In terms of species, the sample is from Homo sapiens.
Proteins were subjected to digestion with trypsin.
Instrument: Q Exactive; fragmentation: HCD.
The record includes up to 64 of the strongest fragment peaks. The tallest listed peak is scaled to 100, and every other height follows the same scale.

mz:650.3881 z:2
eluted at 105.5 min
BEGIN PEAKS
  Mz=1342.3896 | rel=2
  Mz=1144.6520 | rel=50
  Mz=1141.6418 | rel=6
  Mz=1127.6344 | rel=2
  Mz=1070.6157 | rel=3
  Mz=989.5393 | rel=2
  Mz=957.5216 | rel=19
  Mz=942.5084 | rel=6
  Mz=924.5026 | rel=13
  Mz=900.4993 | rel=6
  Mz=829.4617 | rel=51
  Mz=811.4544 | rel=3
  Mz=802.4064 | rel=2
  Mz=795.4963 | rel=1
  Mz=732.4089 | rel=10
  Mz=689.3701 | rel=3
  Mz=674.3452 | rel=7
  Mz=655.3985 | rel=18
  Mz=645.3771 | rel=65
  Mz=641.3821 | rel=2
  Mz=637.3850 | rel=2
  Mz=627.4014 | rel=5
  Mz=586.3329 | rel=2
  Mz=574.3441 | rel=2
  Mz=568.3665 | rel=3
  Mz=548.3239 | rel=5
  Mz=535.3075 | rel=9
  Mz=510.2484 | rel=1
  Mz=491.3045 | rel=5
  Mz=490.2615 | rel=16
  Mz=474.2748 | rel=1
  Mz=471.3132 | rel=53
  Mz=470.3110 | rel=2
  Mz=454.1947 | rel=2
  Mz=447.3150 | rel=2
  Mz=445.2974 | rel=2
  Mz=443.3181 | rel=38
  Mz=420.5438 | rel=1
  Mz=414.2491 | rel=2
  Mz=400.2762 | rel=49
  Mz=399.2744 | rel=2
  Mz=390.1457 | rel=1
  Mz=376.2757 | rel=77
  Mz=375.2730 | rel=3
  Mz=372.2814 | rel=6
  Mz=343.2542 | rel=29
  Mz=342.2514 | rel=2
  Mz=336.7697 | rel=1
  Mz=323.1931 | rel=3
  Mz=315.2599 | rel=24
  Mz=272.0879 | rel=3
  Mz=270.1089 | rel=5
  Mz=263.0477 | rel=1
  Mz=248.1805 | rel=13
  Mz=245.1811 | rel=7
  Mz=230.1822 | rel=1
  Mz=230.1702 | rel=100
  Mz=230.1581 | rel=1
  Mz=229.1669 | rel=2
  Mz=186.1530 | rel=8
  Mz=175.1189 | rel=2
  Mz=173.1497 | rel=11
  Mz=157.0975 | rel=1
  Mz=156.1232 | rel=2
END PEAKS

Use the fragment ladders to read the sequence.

Converting the precursor at m/z 650.3881 (2+) to neutral mass gives 1298.762 Da.

y series read C-terminus first; origin at water plus a proton (19.018):
y1 376.2757: +357.2579 = K(+229.16)
y2 491.3045: +115.0288 = D
y3 548.3239: +57.0194 = G
y4 645.3771: +97.0532 = P
y5 732.4089: +87.0318 = S
y6 829.4617: +97.0528 = P
y7 900.4993: +71.0376 = A
y8 957.5216: +57.0223 = G
Last y -> MH+ (whole peptide): 342.25 = L/I with the terminal +229.16

Series: b; read from: N-terminus; start: a proton (1.007):
b1 343.2542: +342.2469 = L/I with the terminal +229.16
b2 400.2762: +57.0220 = G
b3 471.3132: +71.0370 = A
b4 568.3665: +97.0533 = P
b5 655.3985: +87.0320 = S
b? 924.5026: +269.1041 = residues left unassigned
(MH+ - H2O) less the final b ion: 357.26 = K(+229.16)

Sequence matched: (tmt)-LGAPSPGDK(tmt) (theoretical mass 1298.760 Da). The mass differences alone cannot distinguish L from I.

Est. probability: 0.99
Peak annotations:
- y1, 376.2757
- y2, 491.3045
- y3, 548.3239
- y4, 645.3771
- y4^2, 323.1931
- y5, 732.4089
- y6, 829.4617
- y7, 900.4993
- y8, 957.5216
- b1, 343.2542
- b2, 400.2762
- b3, 471.3132
- b4, 568.3665
- b5, 655.3985
- b8, 924.5026
- y2-NH3, 474.2748
- y6-H2O, 811.4544
- b5-H2O, 637.3850
- a1, 315.2599
- a2, 372.2814
- a3, 443.3181
- a5, 627.4014
- precursor-H2O^2, 641.3821
- int(PGD), 270.1089
- int(PSPGD), 454.1947
- whole tag, 230.1702